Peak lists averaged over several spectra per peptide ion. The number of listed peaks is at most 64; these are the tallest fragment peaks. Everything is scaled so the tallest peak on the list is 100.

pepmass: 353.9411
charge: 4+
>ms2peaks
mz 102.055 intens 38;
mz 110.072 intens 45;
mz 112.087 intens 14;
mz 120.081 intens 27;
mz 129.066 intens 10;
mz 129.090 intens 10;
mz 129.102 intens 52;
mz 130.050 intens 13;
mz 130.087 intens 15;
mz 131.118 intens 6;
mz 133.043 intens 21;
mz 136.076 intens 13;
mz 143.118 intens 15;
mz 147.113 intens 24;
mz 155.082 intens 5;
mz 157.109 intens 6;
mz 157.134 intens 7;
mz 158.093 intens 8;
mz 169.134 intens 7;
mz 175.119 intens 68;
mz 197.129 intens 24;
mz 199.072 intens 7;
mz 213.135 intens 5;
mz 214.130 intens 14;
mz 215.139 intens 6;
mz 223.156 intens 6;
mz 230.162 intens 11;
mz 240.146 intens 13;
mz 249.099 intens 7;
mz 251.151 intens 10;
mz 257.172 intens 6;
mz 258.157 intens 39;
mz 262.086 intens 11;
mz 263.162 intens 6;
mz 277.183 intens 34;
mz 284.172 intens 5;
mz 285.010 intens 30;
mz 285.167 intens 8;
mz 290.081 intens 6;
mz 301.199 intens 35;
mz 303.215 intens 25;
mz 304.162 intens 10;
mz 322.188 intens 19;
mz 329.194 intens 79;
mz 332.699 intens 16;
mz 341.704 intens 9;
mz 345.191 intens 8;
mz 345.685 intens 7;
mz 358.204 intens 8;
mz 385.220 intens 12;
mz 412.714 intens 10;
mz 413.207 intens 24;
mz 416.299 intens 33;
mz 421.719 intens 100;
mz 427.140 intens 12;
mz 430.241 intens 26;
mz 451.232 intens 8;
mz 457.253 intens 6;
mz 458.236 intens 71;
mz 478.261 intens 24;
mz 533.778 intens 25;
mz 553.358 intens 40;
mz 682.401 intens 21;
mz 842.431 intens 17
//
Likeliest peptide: RTAEIC(+57.02)EHLKR [confident, 99%]
Mods: carbamidomethylation on C6; Formula: C58H101N21O18S; Theoretical neutral mass: 1411.7354 Da; Matched intensity: 69%; Cleavages seen: 9 of 10; Species: Escherichia coli; Residues the ladder does not order: R1-T2
Explained peaks: 175.119 y1 | 303.215 y2 | 416.299 y3 | 553.358 y4 | 277.183 y4^2 | 682.401 y5 | 341.704 y5^2 | 842.431 y6 | 421.719 y6^2 | 478.261 y7^2 | 258.157 b2 | 329.194 b3 | 458.236 b4 | 157.109 y1-H2O | 158.093 y1-NH3 | 332.699 y5-H2O^2 | 412.714 y6-H2O^2 | 413.207 y6-NH3^2 | 533.778 y8-H2O^2 | 240.146 b2-H2O | 230.162 a2 | 301.199 a3 | 430.241 a4 | 223.156 internal HL-CO | 251.151 internal HL | 262.086 internal C(+57.02)E-CO | 290.081 internal C(+57.02)E | 427.140 internal C(+57.02)EH | 102.055 immonium E | 110.072 immonium H | 112.087 immonium R-NH3 | 133.043 immonium C(cam)

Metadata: Taxon: Escherichia coli. Fragmentation by HCD.